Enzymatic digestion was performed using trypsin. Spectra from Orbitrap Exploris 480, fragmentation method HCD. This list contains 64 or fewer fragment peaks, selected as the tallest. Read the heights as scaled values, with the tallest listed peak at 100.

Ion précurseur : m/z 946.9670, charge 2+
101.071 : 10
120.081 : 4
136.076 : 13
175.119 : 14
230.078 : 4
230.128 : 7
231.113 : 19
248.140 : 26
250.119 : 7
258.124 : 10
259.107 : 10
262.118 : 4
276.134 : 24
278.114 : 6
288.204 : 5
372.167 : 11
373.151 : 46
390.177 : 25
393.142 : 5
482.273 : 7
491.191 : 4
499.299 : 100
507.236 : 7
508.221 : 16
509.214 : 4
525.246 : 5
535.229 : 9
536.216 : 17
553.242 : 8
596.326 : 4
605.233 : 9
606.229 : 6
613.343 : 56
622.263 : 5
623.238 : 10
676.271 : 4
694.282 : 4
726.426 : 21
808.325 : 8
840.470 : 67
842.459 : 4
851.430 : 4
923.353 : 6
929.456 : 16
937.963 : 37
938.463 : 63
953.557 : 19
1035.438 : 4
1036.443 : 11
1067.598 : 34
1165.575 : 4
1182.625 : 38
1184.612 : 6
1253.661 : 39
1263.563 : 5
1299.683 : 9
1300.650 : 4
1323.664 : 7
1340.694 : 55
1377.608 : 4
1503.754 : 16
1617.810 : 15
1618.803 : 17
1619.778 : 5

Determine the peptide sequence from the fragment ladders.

The precursor has m/z 946.9670 and charge 2+, which gives a neutral mass of 1891.919 Da.

y ladder, starting at 19.018 for water plus a proton, read from the C-terminus:
y1 175.119: +156.101 = R
y2 288.204: +113.085 = L/I
y4 499.299: +211.095 = a gap that could be N + P
y5 613.343: +114.044 = N
y6 726.426: +113.083 = L/I
y7 840.470: +114.044 = N
y8 953.557: +113.087 = L/I
y9 1067.598: +114.041 = N
y10 1182.625: +115.027 = D
y11 1253.661: +71.036 = A
y12 1340.694: +87.033 = S
y13 1503.754: +163.060 = Y
y14 1617.810: +114.056 = N
MH+ - last y ion: 275.12 = a gap that could be F + Q, or K + M(+15.99)

b ions in order from the N-terminus, measured from a proton (1.007):
b2 276.134: +275.127 = a gap that could be F + Q, or K + M(+15.99)
b3 390.177: +114.043 = N
b4 553.242: +163.065 = Y

Combined: [gap 275.127]NYSADNLNLN[gap 211.095]LR. These steps give only the mass of each gap. I and L are not distinguished.

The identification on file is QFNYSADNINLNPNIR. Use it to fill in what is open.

275.127 Da is QF, whose residues add up to 275.127.
211.095 Da is PN, whose residues add up to 211.096.
The peptide's calculated mass is 1891.918 Da.

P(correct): 99%
Fragment ions:
- 175.12: y(1)
- 288.20: y(2)
- 499.30: y(4)
- 613.34: y(5)
- 726.43: y(6)
- 840.47: y(7)
- 953.56: y(8)
- 1067.60: y(9)
- 1182.63: y(10)
- 1253.66: y(11)
- 1340.69: y(12)
- 1503.75: y(13)
- 1617.81: y(14)
- 276.13: b(2)
- 390.18: b(3)
- 553.24: b(4)
- 482.27: y(4)-NH3
- 1323.66: y(12)-NH3
- 258.12: b(2)-H2O
- 259.11: b(2)-NH3
- 372.17: b(3)-H2O
- 373.15: b(3)-NH3
- 535.23: b(4)-H2O
- 536.22: b(4)-NH3
- 622.26: b(5)-H2O
- 694.28: b(6)-NH3
- 808.33: b(7)-H2O
- 923.35: b(8)-NH3
- 1036.44: b(9)-NH3
- 1263.56: b(11)-NH3
- 1377.61: b(12)-NH3
- 101.07: a(1)
- 248.14: a(2)
- 525.25: a(4)
- 937.96: precursor-H2O++
- 938.46: precursor-NH3++
- 230.08: internal DN
- 250.12: internal NY-CO
- 262.12: internal FN
- 278.11: internal NY
- 120.08: F immonium
- 136.08: Y immonium
- 1618.80: y(14) 13C